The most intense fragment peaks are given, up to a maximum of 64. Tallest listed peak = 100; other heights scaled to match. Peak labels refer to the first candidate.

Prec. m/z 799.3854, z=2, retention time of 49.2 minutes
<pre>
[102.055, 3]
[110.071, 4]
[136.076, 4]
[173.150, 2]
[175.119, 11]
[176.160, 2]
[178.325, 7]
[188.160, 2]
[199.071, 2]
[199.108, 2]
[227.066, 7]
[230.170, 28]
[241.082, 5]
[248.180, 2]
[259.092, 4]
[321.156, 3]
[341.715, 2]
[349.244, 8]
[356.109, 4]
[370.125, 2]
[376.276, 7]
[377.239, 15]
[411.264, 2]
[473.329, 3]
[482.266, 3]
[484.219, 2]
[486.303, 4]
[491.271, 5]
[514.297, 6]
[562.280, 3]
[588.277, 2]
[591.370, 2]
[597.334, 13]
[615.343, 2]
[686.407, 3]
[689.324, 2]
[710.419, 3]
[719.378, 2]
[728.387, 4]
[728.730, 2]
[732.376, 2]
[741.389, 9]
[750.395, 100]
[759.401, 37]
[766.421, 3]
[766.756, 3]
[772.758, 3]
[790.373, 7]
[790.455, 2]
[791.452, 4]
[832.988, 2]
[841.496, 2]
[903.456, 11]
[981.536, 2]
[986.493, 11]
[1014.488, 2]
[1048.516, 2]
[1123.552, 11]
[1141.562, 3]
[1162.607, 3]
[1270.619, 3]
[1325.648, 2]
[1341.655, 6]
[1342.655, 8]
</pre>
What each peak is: 175.119: y1 +R | 588.277: y4 +SYY | 689.324: y5 +T | 790.373: y6 +T | 903.456: y7 +I | 377.239: b1 +[+229.1629]-F | 514.297: b2 +H | 321.156: y2-NH3 | 484.219: y3-NH3 | 986.493: y8-H3PO4 | 1123.552: y9-H3PO4 | 562.280: y9-H3PO4 2+ | 597.334: b3-H3PO4 | 710.419: b4-H3PO4 | 1162.607: b8-H3PO4 | 349.244: a1 | 486.303: a2 | 750.395: p-H3PO4 2+ | 110.071: imm. H | 136.076: imm. Y | 230.170: cleaved tag
ID: [+229.1629]-FHT[+79.9663]ITTSYYR
Reliability: 99%
PTMs: a TMT 6/10/11-plex tag on the N-terminus and phosphorylation on T3; Backbone bonds with an ion: 7 of 9; Protein: Ras-related protein Rab-10 (Rab10, P61027); Measured neutral mass: 1596.756 Da

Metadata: The sample derives from Mus musculus. Conditions of this sample: strain: C57BL/6J; material: quadriceps muscle; extract: TiO2 phosphopeptide enrichment (acetyl-lysine flow-through); sex: male; mixed groups: young, aged, aged + Corylin, pooled reference. The digestion used trypsin. Which instrument? Orbitrap Fusion Lumos.